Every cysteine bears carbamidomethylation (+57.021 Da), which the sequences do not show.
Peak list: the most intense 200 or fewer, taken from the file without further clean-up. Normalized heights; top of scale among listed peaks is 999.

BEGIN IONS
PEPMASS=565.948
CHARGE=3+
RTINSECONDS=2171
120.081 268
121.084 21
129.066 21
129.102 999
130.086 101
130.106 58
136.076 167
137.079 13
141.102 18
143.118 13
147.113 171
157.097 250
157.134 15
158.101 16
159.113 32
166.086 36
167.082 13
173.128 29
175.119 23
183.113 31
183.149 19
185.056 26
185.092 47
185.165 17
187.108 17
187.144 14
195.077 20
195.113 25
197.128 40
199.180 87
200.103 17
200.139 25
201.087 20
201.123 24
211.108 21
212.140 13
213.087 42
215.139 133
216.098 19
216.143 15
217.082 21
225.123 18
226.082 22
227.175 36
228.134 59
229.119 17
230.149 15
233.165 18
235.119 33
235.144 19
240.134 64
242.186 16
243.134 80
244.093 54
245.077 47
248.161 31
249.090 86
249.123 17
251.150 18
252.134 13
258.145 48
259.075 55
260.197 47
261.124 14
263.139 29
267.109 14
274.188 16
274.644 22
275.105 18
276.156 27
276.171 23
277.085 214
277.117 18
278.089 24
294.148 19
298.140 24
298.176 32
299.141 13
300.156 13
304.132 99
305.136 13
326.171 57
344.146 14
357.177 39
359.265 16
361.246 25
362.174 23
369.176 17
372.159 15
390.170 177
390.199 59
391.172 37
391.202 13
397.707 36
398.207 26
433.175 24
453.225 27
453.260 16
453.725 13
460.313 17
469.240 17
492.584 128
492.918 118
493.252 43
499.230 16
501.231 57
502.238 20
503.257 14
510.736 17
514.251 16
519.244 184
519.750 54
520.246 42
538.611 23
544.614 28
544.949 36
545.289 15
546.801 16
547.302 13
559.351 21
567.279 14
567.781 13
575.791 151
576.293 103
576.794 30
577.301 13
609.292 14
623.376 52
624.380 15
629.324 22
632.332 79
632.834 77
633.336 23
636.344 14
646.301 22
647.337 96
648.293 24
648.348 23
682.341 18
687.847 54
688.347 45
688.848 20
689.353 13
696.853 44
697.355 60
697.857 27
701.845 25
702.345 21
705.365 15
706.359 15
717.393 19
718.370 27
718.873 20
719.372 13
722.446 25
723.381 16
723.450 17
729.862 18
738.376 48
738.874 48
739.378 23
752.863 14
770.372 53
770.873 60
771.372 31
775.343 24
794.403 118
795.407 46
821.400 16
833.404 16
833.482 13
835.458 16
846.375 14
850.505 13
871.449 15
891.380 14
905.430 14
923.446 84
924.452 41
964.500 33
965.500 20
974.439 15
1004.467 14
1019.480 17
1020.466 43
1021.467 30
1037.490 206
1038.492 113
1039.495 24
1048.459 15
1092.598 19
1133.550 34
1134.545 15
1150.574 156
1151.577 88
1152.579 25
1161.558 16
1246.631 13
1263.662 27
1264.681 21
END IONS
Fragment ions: y1 +K = 147.113; y2 +E = 276.156; y3 +N = 390.199; y4 +E = 519.244; y5 +K = 647.337; y6 +F = 794.403; y6 2+ = 397.707; y7 +E = 923.446; y8 +N = 1037.490; y9 +I = 1150.574; y9 2+ = 575.791; y10 +I = 1263.662; y10 2+ = 632.332; y11 2+ +E = 696.853; y12 2+ +M[Oxidation] = 770.372; b2 +GV = 157.097; b3 +M[Oxidation] = 304.132; b4 +E = 433.175; y1-NH3 = 130.086; y2-H2O = 258.145; y4-H2O = 501.231; y5-H2O = 629.324; y7-H2O = 905.430; y7-H2O 2+ = 453.225; y8-H2O = 1019.480; y8-NH3 = 1020.466; y8-NH3 2+ = 510.736; y9-NH3 = 1133.550; y10-NH3 = 1246.631; y11-H2O 2+ = 687.847; y12-CH4SO 2+ = 738.376; b3-CH4SO = 240.134; b4-CH4SO = 369.176; a2 = 129.102; precursor-CH4SO 3+ = 544.614; II-CO internal = 199.180; IN-CO internal = 200.139; EI-CO internal = 215.139; NE-CO internal = 216.098; EI-H2O internal = 225.123; NE-H2O internal = 226.082; II internal = 227.175; IN internal = 228.134; EI internal = 243.134; NE internal = 244.093; M[Oxidation]E-CO internal = 249.090; EF-CO internal = 249.123; M[Oxidation]E-H2O internal = 259.075; FK internal = 276.171; M[Oxidation]E internal = 277.085; EF internal = 277.117; INE internal = 357.177; M[Oxidation]EI-H2O internal = 372.159; M[Oxidation]EI internal = 390.170; M[Oxidation]EII internal = 503.257; F immonium = 120.081; F immonium isotope = 121.084; a2 isotope = 130.106; b2 isotope = 158.101; EI-CO internal isotope = 216.143; M[Oxidation]E internal isotope = 278.089; b3 isotope = 305.136; M[Oxidation]EI internal isotope = 391.172; y3 isotope = 391.202; y6 2+ isotope = 398.207; y7-H2O 2+ isotope = 453.725; y4-H2O isotope = 502.238; y4 isotope = 520.246; precursor-CH4SO 3+ isotope = 544.949; y9 2+ isotope = 576.293; y9 2+ 2nd isotope = 576.794; y9 2+ 3rd isotope = 577.301; y10 2+ isotope = 632.834; y10 2+ 2nd isotope = 633.336; y11-H2O 2+ isotope = 688.347; y11-H2O 2+ 2nd isotope = 688.848; y11-H2O 2+ 3rd isotope = 689.353; y11 2+ isotope = 697.355; y11 2+ 2nd isotope = 697.857; y12-CH4SO 2+ isotope = 738.874; y12-CH4SO 2+ 2nd isotope = 739.378; y12 2+ isotope = 770.873; y12 2+ 2nd isotope = 771.372; y6 isotope = 795.407; y7 isotope = 924.452; y8-NH3 isotope = 1021.467; y8 isotope = 1038.492; y8 2nd isotope = 1039.495; y9-NH3 isotope = 1134.545; y9 isotope = 1151.577; y9 2nd isotope = 1152.579
Match: GVM[Oxidation]EIINEFKENEK
Certainty: 99%
PTMs: oxidation on M3 | Matched intensity: 70% | Bonds covered: 12 of 13 | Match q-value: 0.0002 | Organism: Acetivibrio thermocellus

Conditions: Conditions of this sample: organism: SEM1b microbial consortium (Ruminiclostridium thermocellum, Coprothermobacter proteolyticus, Methanothermobacter thermautotrophicus and others); material: cells from culture; medium: spruce cellulose medium; time: 23 h. The digesting enzyme was trypsin. Precursors were fragmented using HCD; instrument: Q Exactive.